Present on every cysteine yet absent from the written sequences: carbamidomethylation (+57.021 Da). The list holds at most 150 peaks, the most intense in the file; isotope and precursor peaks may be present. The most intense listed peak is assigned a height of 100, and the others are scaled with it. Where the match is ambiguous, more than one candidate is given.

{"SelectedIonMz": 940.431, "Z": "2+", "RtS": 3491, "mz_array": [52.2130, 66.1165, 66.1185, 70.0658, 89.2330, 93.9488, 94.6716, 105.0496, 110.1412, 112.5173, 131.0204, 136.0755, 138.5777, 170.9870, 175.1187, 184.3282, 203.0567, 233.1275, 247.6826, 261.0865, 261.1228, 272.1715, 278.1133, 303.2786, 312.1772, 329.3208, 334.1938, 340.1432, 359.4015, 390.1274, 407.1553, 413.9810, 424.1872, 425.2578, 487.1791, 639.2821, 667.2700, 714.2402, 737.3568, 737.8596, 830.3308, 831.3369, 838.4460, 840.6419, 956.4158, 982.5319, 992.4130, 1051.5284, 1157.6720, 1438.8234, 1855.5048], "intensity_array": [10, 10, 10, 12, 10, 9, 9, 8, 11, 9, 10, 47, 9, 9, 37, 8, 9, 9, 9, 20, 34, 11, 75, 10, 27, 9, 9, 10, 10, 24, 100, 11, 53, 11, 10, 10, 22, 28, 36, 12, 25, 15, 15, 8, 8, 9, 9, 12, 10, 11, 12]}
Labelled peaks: 70.0658 (P immonium) | 136.0755 (Y immonium) | 175.1187 (y1) | 233.1275 (PY-CO internal) | 261.0865 (b2-NH3) | 261.1228 (PY internal) | 278.1133 (b2) | 312.1772 (y2) | 390.1274 (b3-NH3) | 407.1553 (b3) | 424.1872 (PYY internal) | 425.2578 (y3) | 487.1791 (b4-NH3) | 667.2700 (b5) | 737.3568 (y12^2) | 737.8596 (y12^2 13C) | 830.3308 (b6) | 831.3369 (b6 13C) | 838.4460 (y7)
Peptide candidates:
1) YNEPYYPDTPTNLHR [99%]
Calculated monoisotopic mass: 1878.8537 Da; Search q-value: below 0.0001; Source protein: CAP64 gene product-related (CNAG_03644, J9VKK8); Residues: 129-143; Organism: Cryptococcus neoformans

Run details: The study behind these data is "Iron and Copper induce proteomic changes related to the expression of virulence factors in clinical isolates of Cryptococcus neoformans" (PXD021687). Organism(s): Cryptococcus neoformans VNI. Sample conditions: strain: clinical isolate 2807 (VNI); material: cytoplasmic protein extract of yeast cells; medium: minimal medium. The digesting enzyme was trypsin. Instrument of acquisition: Q Exactive HF.